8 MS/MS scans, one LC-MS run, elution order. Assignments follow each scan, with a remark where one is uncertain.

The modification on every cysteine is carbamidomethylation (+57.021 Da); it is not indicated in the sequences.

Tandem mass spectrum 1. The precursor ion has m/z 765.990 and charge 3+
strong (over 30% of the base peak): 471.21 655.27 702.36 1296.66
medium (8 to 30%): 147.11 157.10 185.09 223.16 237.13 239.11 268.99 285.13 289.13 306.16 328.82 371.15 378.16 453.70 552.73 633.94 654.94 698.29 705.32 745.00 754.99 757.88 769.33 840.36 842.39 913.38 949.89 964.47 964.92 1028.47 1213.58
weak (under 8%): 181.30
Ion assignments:
* 147.11 = y(1) +K
* 698.29 = y(6)
* 769.33 = y(7) +A
* 453.70 = y(8)++ +H
* 654.94 = y(17)+++
* 471.21 = b(3) +WFH
* 913.38 = b(7)
* 705.32 = y(7)-CH4SO
* 842.39 = y(8)-CH4SO
* 306.16 = a(2)
Candidate peptides:
1. WFHEQANEGYQHASMM[Oxidation]GEK (prob. 50%)
2. WFHEQANEGYQHASM[Oxidation]MGEK (prob. 40%)
Organism: Bdellovibrio bacteriovorus
Neutral mass: 2294.948 Da

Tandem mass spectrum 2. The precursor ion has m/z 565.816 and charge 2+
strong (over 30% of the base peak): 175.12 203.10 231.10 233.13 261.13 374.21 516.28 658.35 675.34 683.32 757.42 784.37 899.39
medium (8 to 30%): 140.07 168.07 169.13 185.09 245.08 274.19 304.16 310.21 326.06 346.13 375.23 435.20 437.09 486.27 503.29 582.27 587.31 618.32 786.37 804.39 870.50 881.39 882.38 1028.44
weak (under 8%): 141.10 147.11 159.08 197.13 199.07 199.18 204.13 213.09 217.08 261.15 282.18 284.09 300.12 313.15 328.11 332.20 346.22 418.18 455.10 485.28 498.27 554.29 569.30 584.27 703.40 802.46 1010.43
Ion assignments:
* 147.11 = y(1) +K
* 204.13 = y(2) +G
* 332.20 = y(4) +GA
* 516.28 = y(6) +PS
* 587.31 = y(7) +A
* 658.35 = y(8) +A
* 757.42 = y(9) +V
* 870.50 = y(10) +I
* 261.13 = b(2) +M[Oxidation]I
* 374.21 = b(3) +I
* 498.27 = y(6)-H2O
* 569.30 = y(7)-H2O
* 197.13 = b(2)-CH4SO
* 310.21 = b(3)-CH4SO
* 233.13 = a(2)
* 346.22 = a(3)
* 313.15 = internal APSG
Candidate peptides:
1. M[Oxidation]IIVAAPSGAGK (prob. 99%)
Organism: Bdellovibrio bacteriovorus
Neutral mass: 1129.617 Da
Probable second peptide in the scan: TEDTTFMER (2+), giving y(1) 175.12, b(2) 231.10, y(2) 304.16, b(3) 346.13, y(3) 435.20, y(4) 582.27, y(5) 683.32, y(6) 784.37, y(7) 899.39, y(8) 1028.44

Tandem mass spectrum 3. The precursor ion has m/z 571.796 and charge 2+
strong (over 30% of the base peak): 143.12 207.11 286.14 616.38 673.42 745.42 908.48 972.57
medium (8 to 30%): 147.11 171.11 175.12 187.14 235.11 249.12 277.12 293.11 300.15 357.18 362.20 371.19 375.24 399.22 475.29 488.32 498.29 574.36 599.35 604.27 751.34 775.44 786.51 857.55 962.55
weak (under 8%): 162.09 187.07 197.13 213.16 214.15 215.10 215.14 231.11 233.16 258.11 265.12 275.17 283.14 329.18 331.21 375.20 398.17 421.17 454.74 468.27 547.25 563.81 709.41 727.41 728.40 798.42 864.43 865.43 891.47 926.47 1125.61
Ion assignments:
* 175.12 = y(1) +R
* 375.24 = y(3) +SL
* 488.32 = y(4) +L
* 616.38 = y(5) +Q
* 745.42 = y(6) +E
* 908.48 = y(7) +Y
* 235.11 = b(2) +SF
* 398.17 = b(3) +Y
* 599.35 = y(5)-NH3
* 727.41 = y(6)-H2O
* 207.11 = a(2)
* 258.11 = internal EQ
* 265.12 = internal YE-CO
* 293.11 = internal YE
* 329.18 = internal QLS
* 371.19 = internal EQL
* 421.17 = internal YEQ
Candidate peptides:
1. SFYEQLSLR (prob. 99%)
Organism: Bdellovibrio bacteriovorus
Neutral mass: 1141.577 Da

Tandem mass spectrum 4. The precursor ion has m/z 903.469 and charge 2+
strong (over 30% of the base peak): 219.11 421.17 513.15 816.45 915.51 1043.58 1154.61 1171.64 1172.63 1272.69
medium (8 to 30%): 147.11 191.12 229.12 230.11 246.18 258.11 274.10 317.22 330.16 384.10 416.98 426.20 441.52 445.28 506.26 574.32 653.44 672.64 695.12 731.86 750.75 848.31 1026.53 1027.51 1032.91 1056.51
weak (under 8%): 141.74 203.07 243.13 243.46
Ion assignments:
* 147.11 = y(1) +K
* 246.18 = y(2) +V
* 317.22 = y(3) +A
* 445.28 = y(4) +Q
* 574.32 = y(5) +E
* 816.45 = y(7) +EL
* 915.51 = y(8) +V
* 1043.58 = y(9) +Q
* 1171.64 = y(10) +Q
* 1272.69 = y(11) +T
* 219.11 = b(2) +FA
* 421.17 = b(4) +SD
* 1026.53 = y(9)-NH3
* 1154.61 = y(10)-NH3
* 191.12 = a(2)
* 203.07 = internal SD
* 229.12 = internal DI
* 230.11 = internal TQ
* 243.13 = internal EL
* 258.11 = internal EQ
* 274.10 = internal ASD
Candidate peptides:
1. FASDITQQVELEQAVK (prob. 99%)
Organism: Bdellovibrio bacteriovorus
Neutral mass: 1804.923 Da

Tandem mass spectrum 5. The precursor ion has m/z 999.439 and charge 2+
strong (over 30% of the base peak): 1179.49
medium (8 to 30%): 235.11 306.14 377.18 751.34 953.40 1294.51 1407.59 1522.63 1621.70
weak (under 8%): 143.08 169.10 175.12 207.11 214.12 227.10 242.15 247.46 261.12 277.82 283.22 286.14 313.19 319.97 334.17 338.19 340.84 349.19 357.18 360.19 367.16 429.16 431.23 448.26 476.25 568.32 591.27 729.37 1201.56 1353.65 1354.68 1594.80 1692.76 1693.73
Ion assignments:
* 175.12 = y(1) +R
* 338.19 = y(2) +Y
* 751.34 = y(5) +SYY
* 953.40 = y(7) +SD
* 1179.49 = y(9) +PE
* 1294.51 = y(10) +D
* 1522.63 = y(12) +DL
* 1621.70 = y(13) +V
* 235.11 = b(2) +YA
* 306.14 = b(3) +A
* 377.18 = b(4) +A
* 476.25 = b(5) +V
* 207.11 = a(2)
* 349.19 = a(4)
* 448.26 = a(5)
* 143.08 = internal AA
* 214.12 = internal AAA
* 227.10 = internal PE
* 242.15 = internal AAV
* 286.14 = internal AVD
* 313.19 = internal AAAV
* 357.18 = internal AAVD
* 429.16 = internal DPES
Candidate peptides:
1. YAAAVDLDPESDSYYYR (prob. 99%)
Organism: Bdellovibrio bacteriovorus
Neutral mass: 1996.863 Da

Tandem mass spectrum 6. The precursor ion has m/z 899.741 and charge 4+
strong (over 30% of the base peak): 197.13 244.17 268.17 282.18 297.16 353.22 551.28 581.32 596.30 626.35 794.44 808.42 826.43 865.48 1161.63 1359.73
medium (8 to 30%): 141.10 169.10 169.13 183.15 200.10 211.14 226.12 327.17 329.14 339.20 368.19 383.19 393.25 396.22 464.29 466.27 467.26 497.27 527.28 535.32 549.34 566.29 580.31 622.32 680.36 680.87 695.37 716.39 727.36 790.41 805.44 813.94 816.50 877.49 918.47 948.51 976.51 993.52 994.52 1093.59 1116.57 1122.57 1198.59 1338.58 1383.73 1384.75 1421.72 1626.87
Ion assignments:
* 244.17 = y(2) +PK
* 626.35 = y(6)
* 794.44 = y(8) +PA
* 865.48 = y(9) +A
* 497.27 = y(10)++ +Q
* 1161.63 = y(12) +PA
* 581.32 = y(12)++
* 1359.73 = y(14) +PT
* 680.36 = y(14)++
* 1626.87 = y(17) +PVA
* 813.94 = y(17)++
* 727.36 = b(7)
* 826.43 = b(8) +V
* 994.52 = b(10) +PA
* 1093.59 = b(11) +V
* 1421.72 = b(14) +QAE
* 808.42 = b(8)-H2O
* 976.51 = b(10)-H2O
* 141.10 = internal AP-CO
* 169.10 = internal AP
* 169.13 = internal VP-CO
* 183.15 = internal PI-CO
* 197.13 = internal VP
* 200.10 = internal QA
* 211.14 = internal PI
* 226.12 = internal PQ
* 268.17 = internal VAP
* 282.18 = internal PIA
* 297.16 = internal APQ
* 327.17 = internal PQT
* 329.14 = internal QAE
* 339.20 = internal AAPV
* 353.22 = internal PIAA
* 368.19 = internal PAQA
* 383.19 = internal PAVD
* 393.25 = internal PVPV
* 396.22 = internal VAPQ
* 466.27 = internal PVAPT
* 467.26 = internal PAVQA
* 527.28 = internal PQTTV
* 549.34 = internal PIAAPV
* 551.28 = internal PAPAVD
* 566.29 = internal PTPAQA
* 596.30 = internal PAVQAE
* 680.87 = y(14)++ isotope
Candidate peptides:
1. EVAPQTTVPAVQAEPIAAPVPVAPTPAQAPAPAVDPK (prob. 90%)
Organism: Bdellovibrio bacteriovorus
Neutral mass: 3594.935 Da

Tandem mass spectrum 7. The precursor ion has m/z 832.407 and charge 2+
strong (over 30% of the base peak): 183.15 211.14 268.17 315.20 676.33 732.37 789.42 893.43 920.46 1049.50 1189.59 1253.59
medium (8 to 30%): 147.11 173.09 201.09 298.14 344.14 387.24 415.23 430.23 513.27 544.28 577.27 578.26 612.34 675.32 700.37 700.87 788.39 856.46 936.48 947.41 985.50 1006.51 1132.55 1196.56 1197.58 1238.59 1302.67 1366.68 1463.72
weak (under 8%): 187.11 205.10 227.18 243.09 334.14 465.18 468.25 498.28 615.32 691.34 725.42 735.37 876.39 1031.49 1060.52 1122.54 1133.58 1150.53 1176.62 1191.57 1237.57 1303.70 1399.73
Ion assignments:
* 147.11 = y(1) +K
* 315.20 = y(3) +PA
* 430.23 = y(4) +D
* 577.27 = y(5) +M[Oxidation]
* 676.33 = y(6) +V
* 789.42 = y(7) +I
* 920.46 = y(8) +M
* 1049.50 = y(9) +E
* 1196.56 = y(10) +F
* 1253.59 = y(11) +G
* 1366.68 = y(12) +L
* 1463.72 = y(13) +P
* 732.37 = y(13)++
* 201.09 = b(2) +AE
* 298.14 = b(3) +P
* 468.25 = b(5) +LG
* 615.32 = b(6) +F
* 513.27 = y(5)-CH4SO
* 725.42 = y(7)-CH4SO
* 856.46 = y(8)-CH4SO
* 985.50 = y(9)-CH4SO
* 1031.49 = y(9)-H2O
* 1189.59 = y(11)-CH4SO
* 1302.67 = y(12)-CH4SO
* 675.32 = y(12)-NH3++
* 1399.73 = y(13)-CH4SO
* 700.37 = y(13)-CH4SO++
* 173.09 = a(2)
* 183.15 = internal PL-CO
* 205.10 = internal GF
* 211.14 = internal PL
* 268.17 = internal PLG
* 334.14 = internal GFE
* 415.23 = internal PLGF
* 465.18 = internal GFEM
* 544.28 = internal PLGFE
* 700.87 = y(13)-CH4SO++ isotope
Candidate peptides:
1. AEPLGFEMIVM[Oxidation]DPAK (prob. 99%)
Organism: Bdellovibrio bacteriovorus
Neutral mass: 1662.799 Da

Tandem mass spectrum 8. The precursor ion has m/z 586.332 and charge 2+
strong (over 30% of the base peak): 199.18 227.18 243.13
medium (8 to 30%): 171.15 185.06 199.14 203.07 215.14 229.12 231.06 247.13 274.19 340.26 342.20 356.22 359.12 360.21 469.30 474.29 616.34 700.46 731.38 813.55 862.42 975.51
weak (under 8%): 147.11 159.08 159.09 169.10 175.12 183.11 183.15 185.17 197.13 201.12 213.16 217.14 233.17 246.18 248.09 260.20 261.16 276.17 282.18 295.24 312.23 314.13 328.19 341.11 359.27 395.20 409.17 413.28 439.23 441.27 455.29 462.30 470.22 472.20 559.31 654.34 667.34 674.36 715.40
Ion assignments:
* 147.11 = y(1) +K
* 260.20 = y(2) +I
* 359.27 = y(3) +V
* 474.29 = y(4) +D
* 700.46 = y(6) +II
* 813.55 = y(7) +I
* 231.06 = b(2) +DD
* 359.12 = b(3) +Q
* 472.20 = b(4) +I
* 462.30 = y(8)-H2O++
* 341.11 = b(3)-H2O
* 203.07 = a(2)
Candidate peptides:
1. DDQIIIDVIK (prob. 90%)
Organism: Bdellovibrio bacteriovorus
Neutral mass: 1170.649 Da

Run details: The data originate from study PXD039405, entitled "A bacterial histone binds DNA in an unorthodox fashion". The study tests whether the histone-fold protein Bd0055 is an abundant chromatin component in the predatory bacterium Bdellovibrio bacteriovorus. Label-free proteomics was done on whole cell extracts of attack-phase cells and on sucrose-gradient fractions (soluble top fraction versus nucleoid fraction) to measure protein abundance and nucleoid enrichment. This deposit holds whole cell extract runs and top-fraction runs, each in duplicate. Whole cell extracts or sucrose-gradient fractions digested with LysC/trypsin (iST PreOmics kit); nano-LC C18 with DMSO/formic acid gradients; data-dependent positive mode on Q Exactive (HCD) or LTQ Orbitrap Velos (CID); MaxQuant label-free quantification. The sample: organism: Bdellovibrio bacteriovorus; material: cells; extract: whole cell extract; method: Q Exactive, HCD, 120 min gradient. Proteins were proteolysed with trypsin. Fragmentation was done with HCD.